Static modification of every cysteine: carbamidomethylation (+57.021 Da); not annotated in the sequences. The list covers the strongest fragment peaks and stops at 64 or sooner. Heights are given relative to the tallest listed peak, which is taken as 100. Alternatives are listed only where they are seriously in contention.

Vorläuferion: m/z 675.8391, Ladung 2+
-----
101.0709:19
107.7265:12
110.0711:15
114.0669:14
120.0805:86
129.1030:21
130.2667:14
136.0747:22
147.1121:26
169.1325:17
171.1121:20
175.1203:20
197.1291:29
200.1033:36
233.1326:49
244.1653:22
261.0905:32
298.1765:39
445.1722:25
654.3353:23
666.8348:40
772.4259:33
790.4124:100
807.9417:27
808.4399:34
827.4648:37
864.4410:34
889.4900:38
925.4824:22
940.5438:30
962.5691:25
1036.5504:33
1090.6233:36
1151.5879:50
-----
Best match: QADFVIQCLEK (almost certain, 99%)
Mods: only the fixed ones | Formula: C59H95N15O19S | Calculated mass: 1349.6649 Da | Intensity explained: 44% | Protein: PGAP1 family protein (TGME49_205040, S8GDV6) | Organism: Toxoplasma gondii | Observed mass: 1349.664 Da
Identified fragments:
a1+: 101.0709
imm(F): 120.0805
y1-H2O+: 129.1030
y1+: 147.1121
b2+: 200.1033
b4-NH3+: 445.1722
precursor-H2O++: 666.8348
y6+: 790.4124
y7+: 889.4900
y8+: 1036.5504
y9+: 1151.5879

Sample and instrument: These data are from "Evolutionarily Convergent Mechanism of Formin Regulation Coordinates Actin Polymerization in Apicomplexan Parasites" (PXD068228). The biological source of the sample is Toxoplasma gondii ME49. The protease used was trypsin. Note that the instrument was Orbitrap Eclipse.